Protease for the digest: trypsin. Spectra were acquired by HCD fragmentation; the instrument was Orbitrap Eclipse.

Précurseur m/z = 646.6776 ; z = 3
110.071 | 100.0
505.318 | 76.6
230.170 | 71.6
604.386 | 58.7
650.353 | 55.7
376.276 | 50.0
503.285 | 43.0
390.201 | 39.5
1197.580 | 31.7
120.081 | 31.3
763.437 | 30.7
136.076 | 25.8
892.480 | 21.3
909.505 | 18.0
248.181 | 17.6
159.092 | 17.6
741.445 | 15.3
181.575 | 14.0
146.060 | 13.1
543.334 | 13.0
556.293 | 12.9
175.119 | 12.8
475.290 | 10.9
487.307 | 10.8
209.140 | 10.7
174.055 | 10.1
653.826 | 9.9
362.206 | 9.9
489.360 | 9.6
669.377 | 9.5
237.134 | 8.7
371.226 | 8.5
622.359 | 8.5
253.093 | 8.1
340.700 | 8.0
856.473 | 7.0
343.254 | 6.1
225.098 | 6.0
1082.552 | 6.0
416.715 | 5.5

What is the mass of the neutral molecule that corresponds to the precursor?
It is 1937.011 Da, since (m/z − 1.00728) × 3 gives that value.

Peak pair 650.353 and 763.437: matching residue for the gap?
A residue mass of 113.084, that of leucine or isoleucine (L/I), matches the observed gap of 113.084.

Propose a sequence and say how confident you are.
  (+229.16)-C(+57.02)IFLEW(+3.99)DHVEK(+229.16) 90%

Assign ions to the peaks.
* 110.071 = immonium H
* 120.081 = immonium F
* 159.092 = immonium W
* 209.140 = int(HV-CO)
* 225.098 = int(DH-CO)
* 230.170 = tag ion
* 237.134 = int(HV)
* 253.093 = int(DH)
* 362.206 = a1
* 371.226 = y4^2
* 376.276 = y1
* 390.201 = b1
* 475.290 = a2
* 487.307 = y2-H2O
* 503.285 = b2
* 505.318 = y2
* 604.386 = y3
* 622.359 = a3
* 650.353 = b3
* 741.445 = y4
* 763.437 = b4
* 856.473 = y5
* 892.480 = b5
* 1082.552 = b6
* 1197.580 = b7